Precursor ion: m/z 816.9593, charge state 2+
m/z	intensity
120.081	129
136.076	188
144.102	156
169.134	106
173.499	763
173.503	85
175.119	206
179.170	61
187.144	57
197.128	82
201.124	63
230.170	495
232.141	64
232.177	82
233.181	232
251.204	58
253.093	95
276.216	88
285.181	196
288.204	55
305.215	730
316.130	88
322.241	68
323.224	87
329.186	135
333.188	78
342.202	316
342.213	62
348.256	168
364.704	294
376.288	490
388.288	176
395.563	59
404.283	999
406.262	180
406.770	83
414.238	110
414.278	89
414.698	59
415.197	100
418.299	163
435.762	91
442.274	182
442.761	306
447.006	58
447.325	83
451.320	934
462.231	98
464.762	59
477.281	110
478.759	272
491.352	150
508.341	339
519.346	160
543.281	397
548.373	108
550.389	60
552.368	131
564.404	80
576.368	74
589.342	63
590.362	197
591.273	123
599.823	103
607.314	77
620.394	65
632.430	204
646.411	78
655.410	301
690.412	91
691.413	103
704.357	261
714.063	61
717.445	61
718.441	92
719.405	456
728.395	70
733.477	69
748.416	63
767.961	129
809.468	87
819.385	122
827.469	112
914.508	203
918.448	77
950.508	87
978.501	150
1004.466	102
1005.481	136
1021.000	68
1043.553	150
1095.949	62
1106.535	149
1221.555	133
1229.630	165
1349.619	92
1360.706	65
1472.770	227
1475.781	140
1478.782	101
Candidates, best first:
1) [+304.2071]-VWEVC[+57.0215]FGK[+304.2071], secure
PTMs: a TMTpro tag on the N-terminus, carbamidomethylation on C5 and a TMTpro tag on K8
Molecular formula: C64[13C]14H119N13[15N]4O18S
Precursor mass error: +3.0 ppm
Share of listed intensity explained: 33%
Bonds covered: 6 of 7
Source protein: Transducin beta-like protein 2 (Tbl2, A6J0E6)
Residues: 251-258
Species: Rattus norvegicus
Residues the ladder does not order: V4-C5
Assignments:
120.081 → imm(F)
305.215 → whole tag
376.288 → a1
404.283 → b1
415.197 → internal-WEV
451.320 → y1
508.341 → y2
590.362 → b2
655.410 → y3
691.413 → a3
719.405 → b3
914.508 → y5
950.508 → a5
978.501 → b5
1043.553 → y6
1229.630 → y7

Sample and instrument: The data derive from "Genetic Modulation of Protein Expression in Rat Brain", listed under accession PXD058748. Species: Rattus norvegicus. Experimental condition: material: whole brain. Cleavage enzyme: trypsin. Mass spectrometer Orbitrap Fusion, fragmentation HCD.